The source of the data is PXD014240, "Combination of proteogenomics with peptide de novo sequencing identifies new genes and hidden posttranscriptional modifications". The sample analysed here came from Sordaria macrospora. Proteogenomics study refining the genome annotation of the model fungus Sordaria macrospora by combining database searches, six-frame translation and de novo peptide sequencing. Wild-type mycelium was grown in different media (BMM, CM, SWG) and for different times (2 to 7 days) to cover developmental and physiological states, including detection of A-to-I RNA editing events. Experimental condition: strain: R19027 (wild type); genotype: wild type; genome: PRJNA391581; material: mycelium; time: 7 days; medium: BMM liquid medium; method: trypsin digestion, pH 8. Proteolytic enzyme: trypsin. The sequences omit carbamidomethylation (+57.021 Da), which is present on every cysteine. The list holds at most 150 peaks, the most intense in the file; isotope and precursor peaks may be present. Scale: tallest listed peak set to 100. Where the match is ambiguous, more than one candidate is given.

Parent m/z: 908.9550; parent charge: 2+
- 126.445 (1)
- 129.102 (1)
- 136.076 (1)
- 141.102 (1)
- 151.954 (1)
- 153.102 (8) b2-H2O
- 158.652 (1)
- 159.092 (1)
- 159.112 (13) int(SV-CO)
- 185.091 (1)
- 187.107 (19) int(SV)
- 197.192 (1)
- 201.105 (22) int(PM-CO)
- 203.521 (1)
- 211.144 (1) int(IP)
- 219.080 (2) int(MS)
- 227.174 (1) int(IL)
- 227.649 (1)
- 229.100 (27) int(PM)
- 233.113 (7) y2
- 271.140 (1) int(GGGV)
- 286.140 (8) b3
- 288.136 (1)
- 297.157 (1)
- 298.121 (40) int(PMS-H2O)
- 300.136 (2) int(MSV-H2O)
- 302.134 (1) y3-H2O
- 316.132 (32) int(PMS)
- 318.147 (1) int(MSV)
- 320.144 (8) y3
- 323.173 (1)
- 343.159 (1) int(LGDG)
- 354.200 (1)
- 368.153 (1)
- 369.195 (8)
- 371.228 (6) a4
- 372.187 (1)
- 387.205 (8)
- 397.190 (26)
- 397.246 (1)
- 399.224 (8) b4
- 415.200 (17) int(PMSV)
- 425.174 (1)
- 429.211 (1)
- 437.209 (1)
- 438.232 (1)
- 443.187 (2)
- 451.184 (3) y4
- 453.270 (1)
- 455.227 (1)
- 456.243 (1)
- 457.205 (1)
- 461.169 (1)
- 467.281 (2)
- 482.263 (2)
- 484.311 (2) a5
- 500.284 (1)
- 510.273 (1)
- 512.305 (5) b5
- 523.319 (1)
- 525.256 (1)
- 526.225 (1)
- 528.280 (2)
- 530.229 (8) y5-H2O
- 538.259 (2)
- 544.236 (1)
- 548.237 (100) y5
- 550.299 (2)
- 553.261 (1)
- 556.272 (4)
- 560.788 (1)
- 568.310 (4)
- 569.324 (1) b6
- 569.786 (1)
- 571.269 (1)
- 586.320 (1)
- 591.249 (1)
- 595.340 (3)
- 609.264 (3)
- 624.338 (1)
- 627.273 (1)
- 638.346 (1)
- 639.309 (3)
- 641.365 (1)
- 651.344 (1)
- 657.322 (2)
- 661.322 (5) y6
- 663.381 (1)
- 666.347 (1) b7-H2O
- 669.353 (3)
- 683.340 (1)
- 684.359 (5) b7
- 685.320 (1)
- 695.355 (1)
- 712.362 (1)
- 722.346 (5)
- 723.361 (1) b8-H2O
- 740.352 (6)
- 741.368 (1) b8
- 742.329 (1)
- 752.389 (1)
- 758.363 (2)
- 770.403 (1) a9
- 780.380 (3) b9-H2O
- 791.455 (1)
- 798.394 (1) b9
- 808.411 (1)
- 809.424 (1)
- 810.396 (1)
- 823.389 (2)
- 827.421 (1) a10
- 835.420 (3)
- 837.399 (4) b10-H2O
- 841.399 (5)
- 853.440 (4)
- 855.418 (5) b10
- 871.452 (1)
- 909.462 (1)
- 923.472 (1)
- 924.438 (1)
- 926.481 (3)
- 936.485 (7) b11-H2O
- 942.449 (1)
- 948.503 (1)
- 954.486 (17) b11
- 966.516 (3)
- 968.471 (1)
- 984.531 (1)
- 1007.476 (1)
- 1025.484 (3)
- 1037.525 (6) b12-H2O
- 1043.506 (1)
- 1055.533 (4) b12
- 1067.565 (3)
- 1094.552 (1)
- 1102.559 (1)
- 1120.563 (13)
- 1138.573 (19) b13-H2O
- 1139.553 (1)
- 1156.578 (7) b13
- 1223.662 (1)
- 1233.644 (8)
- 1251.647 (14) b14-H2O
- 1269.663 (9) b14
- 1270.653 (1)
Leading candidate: LGDILGDGGGVTTIPMSVD, high
Error: +1.7 ppm; Cleavages seen: 15 of 18; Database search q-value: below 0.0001; Source protein: Meiotic recombination protein DMC1 (SMACR_09033, A0A8S8ZZS4); Position in protein: 273-291; Order not shown by the fragments: L1-D3, V18-D19